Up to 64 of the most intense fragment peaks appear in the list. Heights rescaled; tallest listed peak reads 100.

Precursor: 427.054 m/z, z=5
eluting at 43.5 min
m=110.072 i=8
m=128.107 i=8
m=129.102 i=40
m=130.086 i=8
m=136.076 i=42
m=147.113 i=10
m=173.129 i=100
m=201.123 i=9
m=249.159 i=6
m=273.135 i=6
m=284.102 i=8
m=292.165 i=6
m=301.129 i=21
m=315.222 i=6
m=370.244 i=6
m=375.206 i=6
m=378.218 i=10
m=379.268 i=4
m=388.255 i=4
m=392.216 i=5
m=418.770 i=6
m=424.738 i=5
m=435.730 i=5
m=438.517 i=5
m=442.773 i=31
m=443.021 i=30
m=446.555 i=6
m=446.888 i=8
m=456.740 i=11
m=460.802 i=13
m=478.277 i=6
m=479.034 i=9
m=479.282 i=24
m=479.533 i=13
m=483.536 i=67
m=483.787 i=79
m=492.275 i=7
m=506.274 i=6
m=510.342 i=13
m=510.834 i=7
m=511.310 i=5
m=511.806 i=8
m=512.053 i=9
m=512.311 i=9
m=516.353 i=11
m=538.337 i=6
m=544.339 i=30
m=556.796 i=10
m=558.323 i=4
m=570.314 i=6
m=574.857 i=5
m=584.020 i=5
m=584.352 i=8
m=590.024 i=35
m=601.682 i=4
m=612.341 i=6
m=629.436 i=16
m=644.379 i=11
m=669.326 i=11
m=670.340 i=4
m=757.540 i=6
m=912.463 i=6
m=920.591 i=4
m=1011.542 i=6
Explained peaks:
  147.113 y_1 +K
  388.255 y_3 +QL
  516.353 y_4 +K
  629.436 y_5 +L
  315.222 y_5++
  757.540 y_6 +K
  379.268 y_6++
  920.591 y_7 +Y
  460.802 y_7++
  510.342 y_8++ +V
  574.857 y_9++ +E
  511.310 y_12+++ +RNI
  544.339 y_13+++ +V
  590.024 y_14+++ +H
  644.379 y_15+++ +Y
  201.123 b_2 +SI
  435.730 b_7++
  492.275 b_8++ +I
  556.796 b_9++ +E
  129.102 y_1-H2O
  130.086 y_1-NH3
  370.244 y_3-H2O
  173.129 a_2
  273.135 int. YH-CO
  292.165 int. YK
  301.129 int. YH
  110.072 immonium H
  136.076 immonium Y
Call: SIYHVRNIEVYKLKQLK
Conf.: 0.99
Close rivals: none in contention
Modifications: none
Formula: C99H163N27O25
Calculated mass: 2130.2313 Da
Explained intensity: 50%
Bonds covered: 13 of 16
Species: Homo sapiens

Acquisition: Species: Homo sapiens. The sample was digested using trypsin. Fragmentation method: HCD.